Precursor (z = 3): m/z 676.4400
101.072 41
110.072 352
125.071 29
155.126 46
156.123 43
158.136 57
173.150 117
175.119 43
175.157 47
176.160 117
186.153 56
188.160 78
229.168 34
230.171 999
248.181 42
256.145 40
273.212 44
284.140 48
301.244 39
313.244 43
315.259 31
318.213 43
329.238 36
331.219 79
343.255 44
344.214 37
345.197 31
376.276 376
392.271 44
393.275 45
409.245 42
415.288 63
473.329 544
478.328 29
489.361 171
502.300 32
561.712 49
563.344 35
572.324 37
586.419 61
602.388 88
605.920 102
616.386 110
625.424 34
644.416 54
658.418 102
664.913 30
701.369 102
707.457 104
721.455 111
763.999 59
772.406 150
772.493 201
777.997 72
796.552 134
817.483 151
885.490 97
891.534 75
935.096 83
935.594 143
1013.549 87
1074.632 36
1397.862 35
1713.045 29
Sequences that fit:
1. [+229.1629]-DK[+229.1629]DGK[+229.1629]PLLPK[+229.1629] (99%)
Mods: a TMT 6/10/11-plex tag on the N-terminus, a TMT 6/10/11-plex tag on K2, a TMT 6/10/11-plex tag on K5 and a TMT 6/10/11-plex tag on K10
Calculated mass: 2026.2962 Da
Precursor mass error: +1.0 ppm
Source protein: Calpastatin (Cast, P51125)
Residues: 566-575
Organism: Mus musculus
Neutral mass: 2026.298 Da
Residues the ladder does not order: K2-D3, G4-K5
Peak assignments: tag ion 230.17, y2 473.33, y1 376.28, b3 817.48, y5 796.55, b7++ 721.46, b5++ 616.39, y7++ 605.92, b8++ 778.00, y3 586.42, y9+++ 561.71, b3++ 409.25, int GK[+229.1629]PL 625.42, b1 345.20, b6++ 664.91

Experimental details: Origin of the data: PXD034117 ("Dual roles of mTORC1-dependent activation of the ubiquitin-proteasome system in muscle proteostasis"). Source organism: Mus musculus. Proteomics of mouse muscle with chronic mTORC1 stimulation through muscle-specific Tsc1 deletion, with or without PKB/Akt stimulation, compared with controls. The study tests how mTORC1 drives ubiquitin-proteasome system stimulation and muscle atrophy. Sample conditions: material: skeletal muscle. Protease: trypsin. These spectra were measured on Q Exactive HF.